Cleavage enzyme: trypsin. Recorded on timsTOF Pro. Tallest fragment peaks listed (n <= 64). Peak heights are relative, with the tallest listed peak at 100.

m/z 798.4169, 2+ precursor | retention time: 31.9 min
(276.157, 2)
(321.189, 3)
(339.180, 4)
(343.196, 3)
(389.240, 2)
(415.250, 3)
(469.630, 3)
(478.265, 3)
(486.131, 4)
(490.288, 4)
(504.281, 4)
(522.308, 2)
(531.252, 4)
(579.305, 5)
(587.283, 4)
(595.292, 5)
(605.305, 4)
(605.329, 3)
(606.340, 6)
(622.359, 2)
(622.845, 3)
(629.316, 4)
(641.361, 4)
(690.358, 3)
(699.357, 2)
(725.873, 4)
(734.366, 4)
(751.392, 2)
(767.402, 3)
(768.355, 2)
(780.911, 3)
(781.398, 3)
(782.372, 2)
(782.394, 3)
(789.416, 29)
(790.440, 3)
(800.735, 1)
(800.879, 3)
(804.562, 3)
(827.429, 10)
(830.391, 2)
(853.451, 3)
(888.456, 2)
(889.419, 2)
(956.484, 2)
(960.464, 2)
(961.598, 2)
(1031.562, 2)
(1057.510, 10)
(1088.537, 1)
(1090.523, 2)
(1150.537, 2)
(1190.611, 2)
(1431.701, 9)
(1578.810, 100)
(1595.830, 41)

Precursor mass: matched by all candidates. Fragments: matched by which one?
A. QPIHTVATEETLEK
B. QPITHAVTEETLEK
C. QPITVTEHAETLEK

Chosen: C (QPITVTEHAETLEK).

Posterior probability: 0.99
Annotated peaks: 1595.830 [prec], 789.416 [prec-H2O++], 1057.510 [y9], 827.429 [y7], 1431.701 [b13-H2O], 595.292 [b11-H2O++], 629.316 [y11++], 725.873 [y13-NH3++], 490.288 [y4], 321.189 [b3-H2O], 690.358 [y6], 276.157 [y2], 389.240 [y3], 956.484 [y8], 960.464 [b9-NH3], 751.392 [b7-H2O], 622.359 [b6-H2O], 888.456 [b8-H2O], 1088.537 [b10-H2O]